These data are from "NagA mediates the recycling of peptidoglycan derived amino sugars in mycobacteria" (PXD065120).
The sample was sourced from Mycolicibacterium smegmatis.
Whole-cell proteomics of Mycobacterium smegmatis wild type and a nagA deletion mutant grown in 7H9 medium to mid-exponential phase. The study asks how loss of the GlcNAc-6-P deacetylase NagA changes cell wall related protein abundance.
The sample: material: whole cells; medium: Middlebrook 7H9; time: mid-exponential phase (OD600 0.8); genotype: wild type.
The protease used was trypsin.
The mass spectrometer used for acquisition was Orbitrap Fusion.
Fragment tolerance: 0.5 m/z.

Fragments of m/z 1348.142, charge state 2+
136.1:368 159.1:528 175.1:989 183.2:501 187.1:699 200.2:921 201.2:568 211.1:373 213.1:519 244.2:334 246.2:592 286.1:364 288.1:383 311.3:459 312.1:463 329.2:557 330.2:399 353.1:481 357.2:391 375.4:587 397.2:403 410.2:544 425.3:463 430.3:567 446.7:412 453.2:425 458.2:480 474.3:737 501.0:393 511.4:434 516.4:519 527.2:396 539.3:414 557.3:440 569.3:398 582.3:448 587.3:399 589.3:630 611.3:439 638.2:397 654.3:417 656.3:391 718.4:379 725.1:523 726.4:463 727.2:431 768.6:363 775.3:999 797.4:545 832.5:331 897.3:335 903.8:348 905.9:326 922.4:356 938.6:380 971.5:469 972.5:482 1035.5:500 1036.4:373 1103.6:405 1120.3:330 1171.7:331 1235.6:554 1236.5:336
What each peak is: 175.1 [y1] | 246.2 [y2] | 474.3 [y4] | 589.3 [y5] | 718.4 [y6] | 775.3 [y7] | 922.4 [y8] | 1035.5 [y9] | 1235.6 [y11] | 905.9 [y16^2] | 329.2 [b3] | 557.3 [b5] | 211.1 [b2-NH3] | 425.3 [b4-NH3] | 539.3 [b5-H2O] | 654.3 [b6-H2O] | 200.2 [a2] | 1036.4 [y9 isotope] | 1236.5 [y11 isotope]
ID: QVTLDDAAAADELFSILM[+15.9949]GEDVEAR
Match probability: 0.99
PTMs: oxidation on M18 | Chemical formula: C114H183N29O44S | Monoisotopic mass: 2694.2694 Da | Bonds covered: 12 of 24 | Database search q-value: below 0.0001 | From protein: DNA gyrase subunit B (gyrB, A0QNE0) | Residues: 635-659 | Residues whose order the peaks leave open: Q1-T3, L4-D5, D6-A9, A10-F14, S15-I16, V22-E23